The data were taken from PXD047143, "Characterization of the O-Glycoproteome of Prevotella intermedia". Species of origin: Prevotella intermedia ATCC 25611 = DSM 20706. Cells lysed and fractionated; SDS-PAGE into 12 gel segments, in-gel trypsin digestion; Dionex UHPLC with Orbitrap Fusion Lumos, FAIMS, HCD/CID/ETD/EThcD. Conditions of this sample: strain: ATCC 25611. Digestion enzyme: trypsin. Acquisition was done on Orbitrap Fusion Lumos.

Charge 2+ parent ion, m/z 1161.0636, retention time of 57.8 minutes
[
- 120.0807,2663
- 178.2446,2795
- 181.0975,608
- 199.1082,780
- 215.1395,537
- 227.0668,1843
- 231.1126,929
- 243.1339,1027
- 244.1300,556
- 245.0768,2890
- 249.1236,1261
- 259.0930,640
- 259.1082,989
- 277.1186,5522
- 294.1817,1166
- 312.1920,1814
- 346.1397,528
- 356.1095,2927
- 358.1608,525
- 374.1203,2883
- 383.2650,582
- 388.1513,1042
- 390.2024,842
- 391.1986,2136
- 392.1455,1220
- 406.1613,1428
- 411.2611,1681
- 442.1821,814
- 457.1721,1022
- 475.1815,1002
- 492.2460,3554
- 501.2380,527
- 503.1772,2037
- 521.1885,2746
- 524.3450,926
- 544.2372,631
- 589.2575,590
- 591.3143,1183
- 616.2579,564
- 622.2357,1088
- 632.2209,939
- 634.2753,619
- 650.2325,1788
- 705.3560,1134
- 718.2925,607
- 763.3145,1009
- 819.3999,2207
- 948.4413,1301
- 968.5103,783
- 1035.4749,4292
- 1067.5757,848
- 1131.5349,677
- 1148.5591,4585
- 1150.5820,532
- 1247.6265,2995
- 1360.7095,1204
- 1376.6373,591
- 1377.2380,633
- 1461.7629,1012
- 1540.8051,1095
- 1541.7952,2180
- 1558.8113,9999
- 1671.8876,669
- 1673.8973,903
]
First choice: EDEFELPTLVLSENNVTFD[Dehydrated]K
Confidence: strong, 90%
PTMs: dehydration on D19
Calculated monoisotopic mass: 2320.1111 Da
Matched intensity: 85%
Fragment ions:
y14	1558.8113
int. EF	277.1186
y10	1148.5591
y9	1035.4749
y4	492.2460
y11	1247.6265
b3-H2O	356.1095
b2	245.0768
b3	374.1203
b4	521.1885
Imm-F	120.0807
y7	819.3999
y14-NH3	1541.7952
y3	391.1986
b4-H2O	503.1772
b2-H2O	227.0668
int. LPT	312.1920
b5	650.2325
int. PTLV	411.2611
int. EFE	406.1613
y8	948.4413
int. TF	249.1236
int. DEF	392.1455
y12	1360.7095
y5	591.3143
int. LPT-H2O	294.1817
y6	705.3560
y14-H2O	1540.8051
a5	622.2357
int. EFE-H2O	388.1513
int. EL	243.1339
y13	1461.7629
b6	763.3145
int. EF-H2O	259.1082
b5-H2O	632.2209
int. TF-H2O	231.1126
int. PTLVL	524.3450
int. FEL	390.2024
int. PT	199.1082
y10-NH3	1131.5349
y15	1671.8876
int. PT-H2O	181.0975
y2	244.1300
int. TL	215.1395
int. TFD[Dehydrated]	346.1397